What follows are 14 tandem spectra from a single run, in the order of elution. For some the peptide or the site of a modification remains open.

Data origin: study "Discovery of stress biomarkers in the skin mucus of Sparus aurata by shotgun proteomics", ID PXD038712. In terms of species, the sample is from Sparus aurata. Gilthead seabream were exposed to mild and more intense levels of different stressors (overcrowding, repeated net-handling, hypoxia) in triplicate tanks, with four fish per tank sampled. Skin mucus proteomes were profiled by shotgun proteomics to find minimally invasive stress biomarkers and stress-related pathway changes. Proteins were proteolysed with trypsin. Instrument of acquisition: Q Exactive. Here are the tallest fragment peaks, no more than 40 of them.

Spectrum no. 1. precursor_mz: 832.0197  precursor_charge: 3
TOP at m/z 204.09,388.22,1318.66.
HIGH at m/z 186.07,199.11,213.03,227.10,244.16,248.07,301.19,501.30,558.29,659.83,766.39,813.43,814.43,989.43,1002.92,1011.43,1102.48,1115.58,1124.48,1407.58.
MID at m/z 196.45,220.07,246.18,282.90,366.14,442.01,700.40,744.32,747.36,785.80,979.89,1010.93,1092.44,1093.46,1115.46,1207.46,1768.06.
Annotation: {"y2 +VK": 246.18, "y6": 747.36, "y9 +DDD": 1092.44, "y10 +D": 1207.46, "y12 +SL": 1407.58, "b2 +SC[+57.0215]": 248.07, "a2": 220.07}
Peptide call: SC[+57.0215]PESGGASPRSLDDDDDDRDVK with an M+1 precursor (prob. 90%)

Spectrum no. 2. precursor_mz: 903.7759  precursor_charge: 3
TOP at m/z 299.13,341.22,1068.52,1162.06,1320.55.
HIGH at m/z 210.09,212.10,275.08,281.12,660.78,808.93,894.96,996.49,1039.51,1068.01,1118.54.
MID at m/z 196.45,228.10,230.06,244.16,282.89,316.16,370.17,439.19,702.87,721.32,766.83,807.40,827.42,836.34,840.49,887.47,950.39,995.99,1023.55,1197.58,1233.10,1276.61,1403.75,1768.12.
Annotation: {"y2 +PK": 244.16, "y3 +P": 341.22, "y9": 827.42, "y11 +PV": 1023.55, "y15": 1403.75, "y17++ +GR": 808.93, "y19++ +GD": 894.96, "y21++ +SD": 995.99, "y22++ +S": 1039.51, "y23++ +G": 1068.01, "y24++ +T": 1118.54, "y25++ +S": 1162.06, "y26++ +A": 1197.58, "y27++ +A": 1233.10, "y28++ +S": 1276.61, "b3 +R[+0.9840]SA": 316.16, "b2-NH3": 228.10, "b3-NH3": 299.13, "b4-NH3": 370.17, "y21++ M+1": 996.49, "y23++ M+1": 1068.52}
Peptide call: R[+0.9840]SAASTGSSDGDGRPPVSPVSPSGSAPPK (prob. 90%)

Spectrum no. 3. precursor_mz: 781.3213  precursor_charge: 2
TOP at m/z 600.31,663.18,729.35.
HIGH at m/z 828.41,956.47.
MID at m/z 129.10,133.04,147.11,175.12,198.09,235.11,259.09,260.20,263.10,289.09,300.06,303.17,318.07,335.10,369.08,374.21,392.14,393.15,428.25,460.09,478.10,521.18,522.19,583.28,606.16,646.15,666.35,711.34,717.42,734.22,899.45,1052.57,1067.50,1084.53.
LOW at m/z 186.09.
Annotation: {"y1 +R": 175.12, "y2 +Q": 303.17, "y3 +A": 374.21, "y5 +PE": 600.31, "y6 +E": 729.35, "y7 +V": 828.41, "y8 +A": 899.45, "y9 +G": 956.47, "y10 +Q": 1084.53, "b3 +C[+39.9949]SS": 318.07, "b4 +C[+57.0215]": 478.10, "b5 +Q": 606.16, "b6 +G": 663.18, "b7 +A": 734.22, "y5-NH3": 583.28, "y6-H2O": 711.34, "y10-NH3": 1067.50, "b3-H2O": 300.06, "b4-H2O": 460.09, "b6-NH3": 646.15, "internal QG": 186.09, "internal C[+57.0215]Q": 289.09, "internal SSC[+57.0215]": 335.10, "immonium C(cam)": 133.04}
Peptide call: C[+39.9949]SSC[+57.0215]QGAVEPEAQR (prob. 70%)

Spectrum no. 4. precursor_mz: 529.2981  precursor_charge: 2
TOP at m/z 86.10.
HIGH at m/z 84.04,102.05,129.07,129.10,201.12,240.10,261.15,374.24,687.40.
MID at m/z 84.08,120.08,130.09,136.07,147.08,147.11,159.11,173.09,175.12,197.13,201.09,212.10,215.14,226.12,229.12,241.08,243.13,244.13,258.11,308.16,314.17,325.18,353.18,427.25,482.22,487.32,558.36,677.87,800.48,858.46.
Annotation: {"y1 +K": 147.11, "y2 +N": 261.15, "y3 +L": 374.24, "y4 +I": 487.32, "y5 +A": 558.36, "y6 +E": 687.40, "y7 +I": 800.48, "b2 +EQ": 258.11, "y1-H2O": 129.10, "y1-NH3": 130.09, "y2-NH3": 244.13, "b2-H2O": 240.10, "b2-NH3": 241.08, "b3-H2O": 353.18, "b4-H2O": 482.22, "a1": 102.05, "internal EA-CO": 173.09, "internal EA": 201.09, "internal IE-CO": 215.14, "internal IE": 243.13, "internal IEA": 314.17, "internal IEAI": 427.25, "immonium E-H2O": 84.04, "immonium K-NH3": 84.08, "immonium L/I": 86.10}
Peptide call: EQIEAILNK (prob. 99%)

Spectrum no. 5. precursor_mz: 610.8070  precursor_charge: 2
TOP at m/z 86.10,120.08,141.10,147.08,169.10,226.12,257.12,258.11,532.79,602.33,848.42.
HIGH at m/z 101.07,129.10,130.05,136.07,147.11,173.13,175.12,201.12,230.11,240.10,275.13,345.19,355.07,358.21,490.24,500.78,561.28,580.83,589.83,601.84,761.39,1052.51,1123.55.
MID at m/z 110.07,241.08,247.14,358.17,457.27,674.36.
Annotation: {"y1 +R": 175.12, "y4 +PMS": 490.24, "y5 +A": 561.28, "y6 +I": 674.36, "y7 +S": 761.39, "y8 +S": 848.42, "y10 +GF": 1052.51, "y11 +A": 1123.55, "b2 +PA": 169.10, "b3 +G": 226.12, "a2": 141.10, "immonium L/I": 86.10, "immonium F": 120.08}
Peptide call: PAGFSSIAPMSR (prob. 99%)

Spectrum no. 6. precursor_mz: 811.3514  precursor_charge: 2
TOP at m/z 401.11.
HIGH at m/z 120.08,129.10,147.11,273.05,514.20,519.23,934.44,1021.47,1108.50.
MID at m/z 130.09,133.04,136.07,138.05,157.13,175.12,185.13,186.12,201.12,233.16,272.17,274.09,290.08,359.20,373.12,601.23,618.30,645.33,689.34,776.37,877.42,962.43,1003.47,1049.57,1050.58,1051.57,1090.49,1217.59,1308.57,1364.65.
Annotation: {"y1 +R": 175.12, "y2 +P": 272.17, "y3 +S": 359.20, "y4 +C[+57.0215]": 519.23, "y5 +V": 618.30, "y6 +A": 689.34, "y7 +S": 776.37, "y8 +T": 877.42, "y9 +G": 934.44, "y10 +S": 1021.47, "y11 +S": 1108.50, "b2 +C[+39.9949]E": 273.05, "b3 +Q": 401.11, "b4 +L": 514.20, "b5 +S": 601.23, "y11-H2O": 1090.49, "a3": 373.12, "internal LS": 201.12, "immonium C(cam)": 133.04}
Peptide call: C[+39.9949]EQLSSGTSAVC[+57.0215]SPR (prob. 75%)

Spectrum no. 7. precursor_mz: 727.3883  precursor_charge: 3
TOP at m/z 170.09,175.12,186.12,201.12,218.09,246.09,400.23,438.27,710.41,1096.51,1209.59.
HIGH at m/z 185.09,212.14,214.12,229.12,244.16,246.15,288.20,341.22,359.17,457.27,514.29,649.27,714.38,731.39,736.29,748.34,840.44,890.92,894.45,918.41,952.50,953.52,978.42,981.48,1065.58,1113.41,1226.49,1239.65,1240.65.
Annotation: {"y2 +PK": 244.16, "y3 +P": 341.22, "y4 +P": 438.27, "y8": 840.44, "y9 +I": 953.52, "b7": 714.38, "b11-NH3": 1209.59}
Peptide call: IPYTPAAVC[+57.0215]PRITATEPPPK with an M+1 precursor (prob. 85%)

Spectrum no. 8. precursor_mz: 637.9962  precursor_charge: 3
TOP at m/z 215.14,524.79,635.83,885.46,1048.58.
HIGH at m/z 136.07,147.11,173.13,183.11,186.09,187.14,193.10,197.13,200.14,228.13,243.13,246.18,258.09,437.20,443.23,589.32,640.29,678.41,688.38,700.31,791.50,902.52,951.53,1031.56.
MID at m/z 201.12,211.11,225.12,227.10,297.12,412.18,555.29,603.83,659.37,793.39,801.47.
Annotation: {"y1 +K": 147.11, "y2 +V": 246.18, "y6": 659.37, "y8 +PE": 885.46, "y8++": 443.23, "b2 +LE": 243.13, "b7": 700.31, "b2-H2O": 225.12, "a2": 215.14, "internal PEAN": 412.18, "internal PEANID": 640.29}
Peptide call: LEGADVDVNLPEANIDVK with an M+1 precursor (prob. 90%)

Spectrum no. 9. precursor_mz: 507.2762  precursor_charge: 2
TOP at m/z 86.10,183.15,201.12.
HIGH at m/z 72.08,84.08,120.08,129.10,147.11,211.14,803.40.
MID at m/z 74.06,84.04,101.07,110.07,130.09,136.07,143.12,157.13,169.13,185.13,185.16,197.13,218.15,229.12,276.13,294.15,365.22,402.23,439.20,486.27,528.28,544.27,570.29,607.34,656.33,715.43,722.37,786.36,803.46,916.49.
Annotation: {"y1 +K": 147.11, "y2 +A": 218.15, "y3 +F": 365.22, "y4 +Y": 528.28, "y5 +Q": 656.33, "y6 +F": 803.40, "y7 +L": 916.49, "b2 +PL": 211.14, "b4 +FQ": 486.27, "y1-H2O": 129.10, "y1-NH3": 130.09, "y2-NH3": 201.12, "a2": 183.15, "internal FQ": 276.13, "internal FQY": 439.20, "immonium Q-NH3": 84.04, "immonium K-NH3": 84.08, "immonium L/I": 86.10, "immonium Q": 101.07, "immonium F": 120.08, "immonium Y": 136.07}
Peptide call: PLFQYFAK (prob. 99%)

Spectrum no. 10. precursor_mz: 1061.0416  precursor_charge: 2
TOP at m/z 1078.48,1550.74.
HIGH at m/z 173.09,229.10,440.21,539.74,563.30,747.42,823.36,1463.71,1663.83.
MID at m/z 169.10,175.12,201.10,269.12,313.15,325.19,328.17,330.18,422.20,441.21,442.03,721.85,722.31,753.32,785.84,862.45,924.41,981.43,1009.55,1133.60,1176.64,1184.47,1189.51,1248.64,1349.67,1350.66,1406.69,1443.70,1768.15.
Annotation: {"y5": 563.30, "y7 +AL": 747.42, "y8 +D": 862.45, "y11 +SAL": 1133.60, "y13 +TD": 1349.67, "y14 +G": 1406.69, "y15 +G": 1463.71, "y16 +S": 1550.74, "y17 +L": 1663.83, "b2 +TA": 173.09}
Peptide call: TARQLSGGTDSALDALSDTLK with an M+1 precursor (prob. 80%); or TARQ[+0.9840]LSGGTDSALDALSDTLK (prob. 15%)
A deamidated peptide is hard to tell from a heavier isotope of the unmodified one.

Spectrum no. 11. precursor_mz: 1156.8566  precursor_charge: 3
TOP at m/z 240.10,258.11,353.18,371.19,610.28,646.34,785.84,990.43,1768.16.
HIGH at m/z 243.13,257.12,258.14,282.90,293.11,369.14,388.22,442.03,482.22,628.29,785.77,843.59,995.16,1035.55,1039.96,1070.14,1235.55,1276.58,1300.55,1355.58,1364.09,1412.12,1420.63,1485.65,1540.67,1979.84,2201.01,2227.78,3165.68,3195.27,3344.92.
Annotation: {"y5": 646.34, "y16": 1979.84, "y16++": 990.43, "y17++ +V": 1039.96, "y20++ +YEV": 1235.55, "y22++ +QE": 1364.09, "y23++ +L": 1420.63, "b2 +EL": 243.13, "b3 +Q": 371.19, "b5 +QE": 628.29, "y2-H2O": 258.14, "y22-NH3++": 1355.58, "y23-NH3++": 1412.12, "y25-NH3++": 1540.67, "b3-H2O": 353.18, "b4-NH3": 482.22, "b5-H2O": 610.28, "internal QE-H2O": 240.10, "internal QQ": 257.12, "internal QE": 258.11, "internal EY": 293.11}
Peptide call: ELQQELQEYEVVTESDNKDDQWDQEIEK with an M+1 precursor (prob. 90%)

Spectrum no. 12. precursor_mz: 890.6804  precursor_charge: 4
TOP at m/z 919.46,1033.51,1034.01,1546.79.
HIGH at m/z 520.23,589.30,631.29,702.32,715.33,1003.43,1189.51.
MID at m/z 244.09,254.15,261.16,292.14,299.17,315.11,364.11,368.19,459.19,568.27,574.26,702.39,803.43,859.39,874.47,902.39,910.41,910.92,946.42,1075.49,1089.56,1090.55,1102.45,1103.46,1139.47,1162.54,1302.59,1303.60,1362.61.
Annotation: {"y5": 589.30, "y6 +L": 702.39, "y7 +T": 803.43, "y8 +A": 874.47, "y10 +SQ": 1089.56, "y14": 1546.79, "y17++ +PGH": 919.46, "y19++ +PM": 1033.51, "b2 +IF": 261.16, "b11": 1162.54, "b13-H2O": 1362.61, "internal PGV": 254.15, "internal PGH": 292.14, "internal PGVN": 368.19, "internal PMPGH": 520.23, "internal PGVNAE": 568.27, "y19++ M+1": 1034.01}
Peptide call: IFPGVNAEGYNMSIPMPGHPVNFSQATLSQAQR with an M+1 precursor (prob. 25%); or IFPGVN[+0.9840]AEGYNMSIPMPGHPVNFSQATLSQAQR (prob. 15%); or IFPGVNAEGYN[+0.9840]MSIPMPGHPVNFSQATLSQAQR (prob. 15%)

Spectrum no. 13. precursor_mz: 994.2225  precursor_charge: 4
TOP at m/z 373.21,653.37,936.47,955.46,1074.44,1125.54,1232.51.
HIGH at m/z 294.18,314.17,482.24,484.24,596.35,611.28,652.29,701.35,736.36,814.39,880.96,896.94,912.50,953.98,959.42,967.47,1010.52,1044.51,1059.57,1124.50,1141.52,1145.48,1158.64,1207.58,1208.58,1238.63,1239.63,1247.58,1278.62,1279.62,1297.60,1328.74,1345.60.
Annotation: {"y2 +FK": 294.18, "y4 +GM": 482.24, "y5 +E": 611.28, "y8 +SNF": 959.42, "y9 +D": 1074.44, "y10 +A": 1145.48, "y11 +S": 1232.51, "y12 +I": 1345.60, "b3 +IEA": 314.17, "b5-H2O": 484.24}
Peptide call: IEATSPFGLNIALEHTGMTGINTEEISADSNFEGMFK with an M+2 precursor (prob. 60%); or IEATSPFGLNIALEHTGMTGIN[+0.9840]TEEISADSNFEGMFK with an M+1 precursor (prob. 15%); or IEATSPFGLN[+0.9840]IALEHTGMTGINTEEISADSNFEGMFK with an M+1 precursor (prob. 10%)
A deamidated peptide is hard to tell from a heavier isotope of the unmodified one.

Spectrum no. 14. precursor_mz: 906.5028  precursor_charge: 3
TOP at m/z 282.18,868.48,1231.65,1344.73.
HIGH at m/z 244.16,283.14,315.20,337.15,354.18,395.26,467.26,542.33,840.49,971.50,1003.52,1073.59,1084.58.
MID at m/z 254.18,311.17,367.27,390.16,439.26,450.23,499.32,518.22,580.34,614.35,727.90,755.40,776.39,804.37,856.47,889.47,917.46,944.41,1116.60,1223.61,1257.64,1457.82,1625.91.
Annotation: {"y3 +PAK": 315.20, "b21++": 1073.59}
Peptide call: SITSTQSVSPVPPQVKSEPPVSPAPAK with an M+2 precursor (prob. 30%); or KLSFVAAGDLAPVNAFIGGLAAQEVMK (prob. 25%)
The evidence is split between these peptides.